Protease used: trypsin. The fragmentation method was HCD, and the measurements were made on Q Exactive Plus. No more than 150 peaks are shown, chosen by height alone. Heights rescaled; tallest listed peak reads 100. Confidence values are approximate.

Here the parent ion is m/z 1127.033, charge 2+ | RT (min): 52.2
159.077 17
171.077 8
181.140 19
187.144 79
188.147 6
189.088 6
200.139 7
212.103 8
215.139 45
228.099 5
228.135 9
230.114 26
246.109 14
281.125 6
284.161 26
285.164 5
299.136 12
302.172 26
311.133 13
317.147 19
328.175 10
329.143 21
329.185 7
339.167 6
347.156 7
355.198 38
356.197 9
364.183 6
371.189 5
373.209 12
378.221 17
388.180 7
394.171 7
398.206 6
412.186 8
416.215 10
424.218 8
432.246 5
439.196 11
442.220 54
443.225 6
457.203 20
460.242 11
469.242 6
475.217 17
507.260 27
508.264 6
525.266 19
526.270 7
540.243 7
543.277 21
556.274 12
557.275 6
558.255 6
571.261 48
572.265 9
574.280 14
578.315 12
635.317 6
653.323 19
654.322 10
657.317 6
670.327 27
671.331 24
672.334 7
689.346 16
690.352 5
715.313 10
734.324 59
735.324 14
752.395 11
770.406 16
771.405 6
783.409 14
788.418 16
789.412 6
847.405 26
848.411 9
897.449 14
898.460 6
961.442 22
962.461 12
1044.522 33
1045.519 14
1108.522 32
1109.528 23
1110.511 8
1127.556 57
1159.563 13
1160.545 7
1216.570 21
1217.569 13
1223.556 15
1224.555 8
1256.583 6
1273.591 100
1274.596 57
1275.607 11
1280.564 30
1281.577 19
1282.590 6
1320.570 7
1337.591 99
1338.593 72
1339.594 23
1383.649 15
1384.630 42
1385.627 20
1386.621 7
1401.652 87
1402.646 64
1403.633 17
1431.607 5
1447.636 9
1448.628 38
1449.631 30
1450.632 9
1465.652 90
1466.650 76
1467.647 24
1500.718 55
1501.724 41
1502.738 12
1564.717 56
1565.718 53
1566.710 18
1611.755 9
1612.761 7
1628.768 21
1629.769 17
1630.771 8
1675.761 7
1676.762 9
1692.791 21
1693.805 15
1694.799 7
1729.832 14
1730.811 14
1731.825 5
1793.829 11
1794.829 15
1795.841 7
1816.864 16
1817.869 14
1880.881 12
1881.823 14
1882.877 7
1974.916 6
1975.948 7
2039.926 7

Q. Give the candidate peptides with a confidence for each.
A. TISASTQVQGGDFNLYENM(ox)R(+6) (confidence 99%)

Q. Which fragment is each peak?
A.
  1273.591 y11-CH4SO
  1337.591 y11
  1465.652 y12
  1401.652 y12-CH4SO
  187.144 a2
  1466.650 y12 isotope
  1338.593 y11 isotope
  1402.646 y12-CH4SO isotope
  734.324 y5
  1274.596 y11-CH4SO isotope
  1564.717 y13
  1500.718 y13-CH4SO
  442.220 y3
  1565.718 y13 isotope
  571.261 y4
  215.139 b2
  1501.724 y13-CH4SO isotope
  355.198 b4-H2O
  1448.628 y12-NH3
  1044.522 y8-CH4SO
  1108.522 y8
  1280.564 y10
  1449.631 y12-NH3 isotope
  507.260 y4-CH4SO
  670.327 y5-CH4SO
  284.161 b3-H2O
  847.405 y6
  230.114 internal-TQ
  302.172 b3
  1467.647 y12 2nd isotope
  671.331 y5-CH4SO isotope
  1339.594 y11 2nd isotope
  1109.528 y8 isotope
  543.277 b6-H2O
  1216.570 y10-CH4SO
  1692.791 y14
  1281.577 y10 isotope
  181.140 y1
  317.147 internal-STQ
  1566.710 y13 2nd isotope
  378.221 y3-CH4SO
  159.077 internal-SA
  689.346 b7
  770.406 b8-H2O
  788.418 b8
  1816.864 y16-CH4SO
  1693.805 y14 isotope
  1794.829 b17-NH3
  1223.556 y9
  783.409 y6-CH4SO
  735.324 y5 isotope
  1045.519 y8-CH4SO isotope
  1817.869 y16-CH4SO isotope
  897.449 y7-CH4SO
  1729.832 y15-CH4SO
  246.109 internal-SAS
  1217.569 y10-CH4SO isotope
  299.136 internal-STQ-H2O
  1502.738 y13-CH4SO 2nd isotope
  373.209 b4
  1793.829 y15
  460.242 b5
  1275.607 y11-CH4SO 2nd isotope
  328.175 y2
  416.215 internal-STQV
  572.265 y4 isotope
  356.197 internal-QVQ
  1447.636 y12-H2O
  1450.632 y12-NH3 2nd isotope
  1676.762 y14-NH3 isotope
  848.411 y6 isotope
  228.135 internal-QV
  1224.555 y9 isotope
  212.103 internal-TQ-H2O
  171.077 internal-ST-H2O
  347.156 internal-SAST
  1795.841 b17-NH3 isotope
  1675.761 y14-NH3
  672.334 y5-CH4SO 2nd isotope
  329.185 internal-TQV
  1694.799 y14 2nd isotope
  1320.570 y11-NH3
  200.139 internal-QV-CO
  443.225 y3 isotope
  898.460 y7-CH4SO isotope
  771.405 b8-H2O isotope
  189.088 internal-ST
  1282.590 y10 2nd isotope
  188.147 a2 isotope
  508.264 y4-CH4SO isotope
  432.246 a5
  228.099 internal-SAS-H2O
  690.352 b7 isotope
  285.164 b3-H2O isotope

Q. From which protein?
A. Dihydropyrimidinase-related protein 5 (DPYSL5, Q9BPU6), residues 412 to 431.

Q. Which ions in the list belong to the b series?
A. b2, b3, b4, b5, b7 and b8.

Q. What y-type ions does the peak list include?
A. y1, y2, y3, y4, y5, y6, y8, y9, y10, y11, y12, y13, y14 and y15.

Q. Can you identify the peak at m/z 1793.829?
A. For m/z 1793.829, the assignment is y15: the last 15 residues (TQVQGGDFNLYENMR), charge 1+.